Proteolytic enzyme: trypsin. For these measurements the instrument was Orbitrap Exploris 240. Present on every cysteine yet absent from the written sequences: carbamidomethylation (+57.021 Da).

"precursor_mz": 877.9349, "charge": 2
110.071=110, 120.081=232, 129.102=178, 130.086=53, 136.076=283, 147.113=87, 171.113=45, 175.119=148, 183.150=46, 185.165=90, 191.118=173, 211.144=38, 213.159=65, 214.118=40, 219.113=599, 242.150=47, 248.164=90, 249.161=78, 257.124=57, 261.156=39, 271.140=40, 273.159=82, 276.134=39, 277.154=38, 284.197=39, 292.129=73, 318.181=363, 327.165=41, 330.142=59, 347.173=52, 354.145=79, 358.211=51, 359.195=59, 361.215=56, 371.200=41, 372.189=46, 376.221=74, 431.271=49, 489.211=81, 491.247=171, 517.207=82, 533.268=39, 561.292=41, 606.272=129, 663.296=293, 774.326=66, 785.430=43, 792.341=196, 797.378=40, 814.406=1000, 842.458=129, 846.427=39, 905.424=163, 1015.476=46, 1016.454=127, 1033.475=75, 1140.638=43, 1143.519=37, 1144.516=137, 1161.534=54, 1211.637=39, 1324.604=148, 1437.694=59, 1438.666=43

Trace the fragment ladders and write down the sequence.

The neutral mass calculated from the precursor m/z 877.9349 and charge 2+ is 1753.855 Da.

Starting from water plus a proton (19.018), the y series reads from the C-terminus:
y1 147.113: +128.095 = K
y2 248.164: +101.051 = T
y3 376.221: +128.057 = Q
y4 491.247: +115.026 = D
y5 606.272: +115.025 = maybe D
y6 663.296: +57.024 = G
y7 792.341: +129.045 = E
y8 905.424: +113.083 = L/I
y9 1033.475: +128.051 = Q
y10 1161.534: +128.059 = Q
y11 1324.604: +163.070 = Y
y12 1437.694: +113.090 = L/I
From the final y ion to the full peptide (MH+): 317.17 = a gap, left open

b fragments, read from the N-terminus, starting with one proton (1.007):
b2 219.113: +218.106 = a mass that would fit A + F
b3 318.181: +99.068 = V
b4 431.271: +113.090 = L/I

Sequence with mass gaps: <218.106>VLYQQLEG<115.025>DQTK. Mass does not tell L from I, so L stands for either.

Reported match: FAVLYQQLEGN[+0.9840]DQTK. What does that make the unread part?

- FA: calculated 218.106, observed 218.106
- N[+0.9840]: calculated 115.027, observed 115.025
Peptide mass: 1753.852 Da (calculated).

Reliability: secure
Annotation: 147.113 = y1, 248.164 = y2, 376.221 = y3, 491.247 = y4, 606.272 = y5, 663.296 = y6, 792.341 = y7, 905.424 = y8, 1033.475 = y9, 1161.534 = y10, 1324.604 = y11, 1437.694 = y12, 219.113 = b2, 318.181 = b3, 431.271 = b4, 129.102 = y1-H2O, 130.086 = y1-NH3, 358.211 = y3-H2O, 359.195 = y3-NH3, 774.326 = y7-H2O, 1015.476 = y9-H2O, 1016.454 = y9-NH3, 1143.519 = y10-H2O, 1144.516 = y10-NH3, 191.118 = a2, 171.113 = int(AV), 185.165 = int(VL-CO), 213.159 = int(VL), 242.150 = int(QL), 249.161 = int(LY-CO), 257.124 = int(QQ), 277.154 = int(LY), 284.197 = int(AVL), 292.129 = int(YQ), 120.081 = immonium F, 136.076 = immonium Y